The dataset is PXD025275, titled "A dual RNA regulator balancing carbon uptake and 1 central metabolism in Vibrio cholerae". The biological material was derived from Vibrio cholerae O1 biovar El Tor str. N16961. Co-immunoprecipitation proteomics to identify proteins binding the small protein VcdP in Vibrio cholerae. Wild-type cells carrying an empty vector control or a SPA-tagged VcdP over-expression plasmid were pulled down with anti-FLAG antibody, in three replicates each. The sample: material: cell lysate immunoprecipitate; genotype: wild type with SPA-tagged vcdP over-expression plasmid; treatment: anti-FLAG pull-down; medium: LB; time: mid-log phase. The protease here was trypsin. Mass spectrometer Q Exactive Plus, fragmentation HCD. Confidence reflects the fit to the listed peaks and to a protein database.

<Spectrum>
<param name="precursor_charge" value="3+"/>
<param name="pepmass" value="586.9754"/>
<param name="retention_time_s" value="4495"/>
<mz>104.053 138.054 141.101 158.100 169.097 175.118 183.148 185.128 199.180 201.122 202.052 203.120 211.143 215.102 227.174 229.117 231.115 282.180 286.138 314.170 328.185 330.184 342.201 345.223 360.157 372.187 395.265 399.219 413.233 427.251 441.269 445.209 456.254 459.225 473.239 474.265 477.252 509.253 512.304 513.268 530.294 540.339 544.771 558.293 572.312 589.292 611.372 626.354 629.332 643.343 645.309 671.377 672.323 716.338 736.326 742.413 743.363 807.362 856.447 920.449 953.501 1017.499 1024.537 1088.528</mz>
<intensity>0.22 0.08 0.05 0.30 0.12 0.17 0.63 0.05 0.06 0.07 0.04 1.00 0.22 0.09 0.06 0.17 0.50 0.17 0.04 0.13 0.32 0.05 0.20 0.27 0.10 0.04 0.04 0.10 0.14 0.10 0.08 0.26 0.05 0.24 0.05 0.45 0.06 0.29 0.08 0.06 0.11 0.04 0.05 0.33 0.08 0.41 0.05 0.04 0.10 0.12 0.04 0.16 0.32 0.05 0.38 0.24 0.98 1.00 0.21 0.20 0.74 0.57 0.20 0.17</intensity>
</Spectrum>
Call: MVVDLIAPIAM(ox)DEGLR
Confidence: 99%
Modified residues: oxidation on M11; Chemical formula: C76H131N19O24S2; Mass error: -0.7 ppm; Share of listed intensity explained: 85%; Bonds covered: 13 of 15; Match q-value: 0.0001; Measured neutral mass: 1757.904 Da; Residues whose order the peaks leave open: M1-V2, G14-L15
Peak labels:
104.053	imm M
141.101	AP-CO internal
169.097	AP internal
175.118	y1
183.148	PI-CO internal
185.128	IA internal
199.180	LI-CO internal
201.122	DL-CO internal
203.120	a2
211.143	PI internal
215.102	VD internal
227.174	LI internal
229.117	DL internal
231.115	b2
282.180	IAP internal
314.170	VVD internal
328.185	VDL internal
330.184	b3
342.201	DLI internal
345.223	y3
360.157	y6-NH3++
395.265	LIAP internal
427.251	VVDL internal
441.269	VDLI internal
445.209	b4
456.254	y4-H2O
474.265	y4
477.252	y9-CH4SO++
509.253	y9++
544.771	y10++
558.293	b5
589.292	y5
671.377	b6
736.326	y6
742.413	b7
743.363	y7-CH4SO
807.362	y7
856.447	y8-CH4SO
920.449	y8
953.501	y9-CH4SO
1017.499	y9
1024.537	y10-CH4SO
1088.528	y10